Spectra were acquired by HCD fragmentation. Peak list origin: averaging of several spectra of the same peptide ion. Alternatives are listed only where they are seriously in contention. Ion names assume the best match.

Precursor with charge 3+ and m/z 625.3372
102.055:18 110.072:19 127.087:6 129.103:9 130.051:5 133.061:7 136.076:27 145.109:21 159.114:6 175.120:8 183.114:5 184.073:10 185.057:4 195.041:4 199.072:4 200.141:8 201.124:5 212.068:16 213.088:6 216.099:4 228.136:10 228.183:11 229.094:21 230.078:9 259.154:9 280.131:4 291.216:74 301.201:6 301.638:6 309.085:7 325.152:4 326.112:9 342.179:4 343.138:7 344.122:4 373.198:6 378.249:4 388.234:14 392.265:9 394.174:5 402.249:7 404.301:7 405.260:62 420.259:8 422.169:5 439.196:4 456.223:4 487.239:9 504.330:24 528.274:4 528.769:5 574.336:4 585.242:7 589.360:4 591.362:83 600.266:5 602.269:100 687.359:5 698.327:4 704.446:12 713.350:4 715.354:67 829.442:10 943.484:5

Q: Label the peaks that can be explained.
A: b4 at 602.269; y4 at 591.362; y1 at 291.216; b5 at 715.354; y2 at 405.260; y3 at 504.330; cleaved tag at 145.109; int. NN at 229.094; y2-NH3 at 388.234; y5 at 704.446; int. IN at 228.136; b3 at 487.239; b1 at 259.154; int. ND at 230.078; int. IN-CO at 200.141; int. NNN at 343.138; b4-NH3 at 585.242; b2 at 373.198; a5 at 687.359; int. IS at 201.124; int. IS-H2O at 183.114; y4-NH3 at 574.336; int. NND at 344.122; b5-NH3 at 698.327; int. INN at 342.179; int. INNN at 456.223

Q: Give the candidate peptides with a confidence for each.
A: [iTRAQ4plex]-NNNDIINNNISVNK[iTRAQ4plex]
Chance of being right: 99%

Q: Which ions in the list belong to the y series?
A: y1, y2, y3, y4 and y5.